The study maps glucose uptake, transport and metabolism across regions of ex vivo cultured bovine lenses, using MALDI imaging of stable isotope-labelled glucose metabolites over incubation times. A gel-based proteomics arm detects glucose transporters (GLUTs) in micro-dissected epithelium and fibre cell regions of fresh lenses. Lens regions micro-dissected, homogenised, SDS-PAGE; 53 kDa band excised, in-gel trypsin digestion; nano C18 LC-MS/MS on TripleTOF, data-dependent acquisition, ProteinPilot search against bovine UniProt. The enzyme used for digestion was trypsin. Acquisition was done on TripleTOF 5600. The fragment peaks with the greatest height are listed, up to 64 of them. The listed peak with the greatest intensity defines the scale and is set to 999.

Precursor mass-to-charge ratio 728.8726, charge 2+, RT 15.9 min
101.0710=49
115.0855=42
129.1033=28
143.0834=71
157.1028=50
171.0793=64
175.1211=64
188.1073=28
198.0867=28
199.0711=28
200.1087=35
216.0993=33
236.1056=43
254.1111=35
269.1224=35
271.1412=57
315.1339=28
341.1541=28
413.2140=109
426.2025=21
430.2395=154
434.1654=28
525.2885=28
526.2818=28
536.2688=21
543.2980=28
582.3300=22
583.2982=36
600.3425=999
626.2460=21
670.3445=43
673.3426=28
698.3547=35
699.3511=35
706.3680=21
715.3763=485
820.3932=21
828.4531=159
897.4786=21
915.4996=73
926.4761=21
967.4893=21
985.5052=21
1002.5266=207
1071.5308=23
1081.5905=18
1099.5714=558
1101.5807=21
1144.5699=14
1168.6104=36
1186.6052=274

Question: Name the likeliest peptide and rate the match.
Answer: AAQSPSSLDGLPASR (confidence 99%)

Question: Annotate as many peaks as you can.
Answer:
175.1211 → y1
430.2395 → y4
600.3425 → y6
715.3763 → y7
828.4531 → y8
915.4996 → y9
1002.5266 → y10
1099.5714 → y11
1186.6052 → y12
143.0834 → b2
271.1412 → b3
413.2140 → y4-NH3
582.3300 → y6-H2O
698.3547 → y7-NH3
897.4786 → y9-H2O
985.5052 → y10-NH3
1168.6104 → y12-H2O
254.1111 → b3-NH3
115.0855 → a2
198.0867 → int. QS-H2O
216.0993 → int. QS
101.0710 → imm. Q

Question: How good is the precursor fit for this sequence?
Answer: The expected m/z is 728.8732, making the error -0.8 ppm.